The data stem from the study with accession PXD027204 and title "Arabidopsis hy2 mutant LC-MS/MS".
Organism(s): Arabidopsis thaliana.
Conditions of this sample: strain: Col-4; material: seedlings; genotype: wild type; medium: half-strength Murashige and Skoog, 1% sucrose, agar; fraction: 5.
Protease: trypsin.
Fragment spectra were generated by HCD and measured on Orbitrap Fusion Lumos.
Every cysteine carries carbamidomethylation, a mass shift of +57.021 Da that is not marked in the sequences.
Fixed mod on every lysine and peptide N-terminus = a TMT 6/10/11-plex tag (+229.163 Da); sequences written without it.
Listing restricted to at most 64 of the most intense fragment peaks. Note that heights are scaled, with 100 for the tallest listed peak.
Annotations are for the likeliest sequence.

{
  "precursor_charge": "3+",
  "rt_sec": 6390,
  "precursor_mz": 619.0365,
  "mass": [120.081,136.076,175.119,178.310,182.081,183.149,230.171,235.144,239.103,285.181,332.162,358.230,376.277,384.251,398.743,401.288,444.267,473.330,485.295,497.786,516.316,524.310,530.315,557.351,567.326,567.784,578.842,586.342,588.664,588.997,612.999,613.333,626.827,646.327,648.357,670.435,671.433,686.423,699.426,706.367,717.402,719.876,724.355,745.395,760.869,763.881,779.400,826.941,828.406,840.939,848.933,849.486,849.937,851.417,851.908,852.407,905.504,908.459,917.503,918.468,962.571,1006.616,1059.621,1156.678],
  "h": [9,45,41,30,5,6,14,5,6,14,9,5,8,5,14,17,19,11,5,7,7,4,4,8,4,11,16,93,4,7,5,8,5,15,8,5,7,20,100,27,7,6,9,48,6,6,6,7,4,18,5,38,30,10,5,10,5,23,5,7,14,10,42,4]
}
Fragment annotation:
| m/z | ion |
|---|---|
| 175.12 | y1 +R |
| 401.29 | y3 +LI |
| 516.32 | y4 +D |
| 686.42 | y6 +VA |
| 849.49 | y7 +Y |
| 962.57 | y8 +L |
| 1059.62 | y9 +P |
| 530.32 | y9++ |
| 1156.68 | y10 +P |
| 578.84 | y10++ |
| 358.23 | b1 +Q |
| 586.34 | b3 +LD |
| 699.43 | b4 +L |
| 1006.62 | b7 +PPL |
| 671.43 | a4 |
| 136.08 | imm. Y |
| 230.17 | whole tag |
Proposed peptide: QLDLPPLYVADLIR
How sure: confident
Error: +3.2 ppm
Matched intensity: 50%
Backbone bonds with an ion: 10 of 13